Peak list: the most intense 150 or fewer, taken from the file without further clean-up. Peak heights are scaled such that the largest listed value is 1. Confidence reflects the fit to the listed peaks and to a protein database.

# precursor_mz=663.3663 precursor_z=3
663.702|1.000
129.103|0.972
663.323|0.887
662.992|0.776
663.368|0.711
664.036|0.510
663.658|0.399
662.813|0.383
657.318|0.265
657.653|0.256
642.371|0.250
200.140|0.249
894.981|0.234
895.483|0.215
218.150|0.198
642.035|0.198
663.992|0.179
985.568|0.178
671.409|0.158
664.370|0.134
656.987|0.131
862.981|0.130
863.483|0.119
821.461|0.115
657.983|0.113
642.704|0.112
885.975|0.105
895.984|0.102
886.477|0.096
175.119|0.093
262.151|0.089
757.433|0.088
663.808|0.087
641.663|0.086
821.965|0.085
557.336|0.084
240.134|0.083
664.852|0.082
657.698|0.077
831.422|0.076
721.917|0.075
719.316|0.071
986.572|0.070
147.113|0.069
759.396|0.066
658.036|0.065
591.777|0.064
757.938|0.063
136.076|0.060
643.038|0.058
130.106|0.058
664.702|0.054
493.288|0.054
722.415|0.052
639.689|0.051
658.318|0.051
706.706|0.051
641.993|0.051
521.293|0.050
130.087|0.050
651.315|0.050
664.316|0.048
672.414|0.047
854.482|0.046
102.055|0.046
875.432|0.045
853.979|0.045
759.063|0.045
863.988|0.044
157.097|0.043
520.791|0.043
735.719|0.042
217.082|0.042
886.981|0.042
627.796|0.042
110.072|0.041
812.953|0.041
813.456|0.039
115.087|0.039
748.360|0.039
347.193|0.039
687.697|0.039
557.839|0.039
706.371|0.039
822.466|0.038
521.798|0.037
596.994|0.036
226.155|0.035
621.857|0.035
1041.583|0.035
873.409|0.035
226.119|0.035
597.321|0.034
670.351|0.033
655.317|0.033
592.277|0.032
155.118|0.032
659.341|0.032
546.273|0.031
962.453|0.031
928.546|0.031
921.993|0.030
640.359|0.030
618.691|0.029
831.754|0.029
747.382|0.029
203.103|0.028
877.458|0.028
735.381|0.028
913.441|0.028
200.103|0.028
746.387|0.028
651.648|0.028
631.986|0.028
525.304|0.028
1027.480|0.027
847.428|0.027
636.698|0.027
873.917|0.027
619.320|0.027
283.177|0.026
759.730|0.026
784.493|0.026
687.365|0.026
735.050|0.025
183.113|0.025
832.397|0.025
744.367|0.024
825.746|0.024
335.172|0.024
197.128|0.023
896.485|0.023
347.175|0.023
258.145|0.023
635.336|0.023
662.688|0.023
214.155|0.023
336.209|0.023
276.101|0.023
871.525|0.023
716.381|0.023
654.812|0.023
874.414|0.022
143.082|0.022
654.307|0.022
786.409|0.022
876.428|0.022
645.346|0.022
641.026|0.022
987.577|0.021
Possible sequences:
* AKM(+15.99)QASIEKGGSLPKVEAK: 0.99
Molecular formula: C85H150N24O28S
Intensity explained: 54%
Bonds covered: 15 of 18
Protein match: Nucleophosmin (NPM1, P06748)
Position in protein: 249-267
Organism: Homo sapiens
Order taken from the database: S6-I7, P14-V16
Peak identities:
y1+: 147.113
y2+: 218.150
y3+: 347.193
y6+: 671.409
y6++: 336.209
y7+: 784.493
y8+: 871.525
y9+: 928.546
y10+: 985.568
y10++: 493.288
y11++: 557.336
y12++: 621.857
y14++: 721.917
y15++: 757.433
y17++: 894.981
y17+++: 596.994
y18+++: 639.689
b2+: 200.140
b3+: 347.175
b5+: 546.273
b7+: 746.387
b8+: 875.432
b13++: 659.341
b16++: 821.461
b17++: 885.975
y1-H2O+: 129.103
y1-NH3+: 130.087
y17-CH4SO++: 862.981
b2-NH3+: 183.113
b3-CH4SO+: 283.177
b17-NH3++: 877.458
prec-CH4SO+++: 642.035
prec-NH3+++: 657.698
prec+++: 663.368
int. GSL-H2O: 240.134
int. GSL: 258.145
int. PKVEA: 525.304
E immonium: 102.055
y1-H2O+ iso1: 130.106
y11++ iso1: 557.839
prec-CH4SO+++ iso1: 642.371
prec-CH4SO+++ iso2: 642.704
prec-CH4SO+++ iso3: 643.038
prec-NH3+++ iso1: 658.036
prec+++ iso1: 663.702
prec+++ iso2: 664.036
prec+++ iso3: 664.370
y6+ iso1: 672.414
y14++ iso1: 722.415
y15++ iso1: 757.938
b16++ iso1: 821.965
b16++ iso2: 822.466
y17-CH4SO++ iso1: 863.483
y17-CH4SO++ iso2: 863.988
b8+ iso1: 876.428
b17++ iso1: 886.477
b17++ iso2: 886.981
y17++ iso1: 895.483
y17++ iso2: 895.984
y17++ iso3: 896.485
y10+ iso1: 986.572
y10+ iso2: 987.577

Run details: The sample was obtained from Homo sapiens. Protein cleavage by trypsin. Fragmentation used: HCD.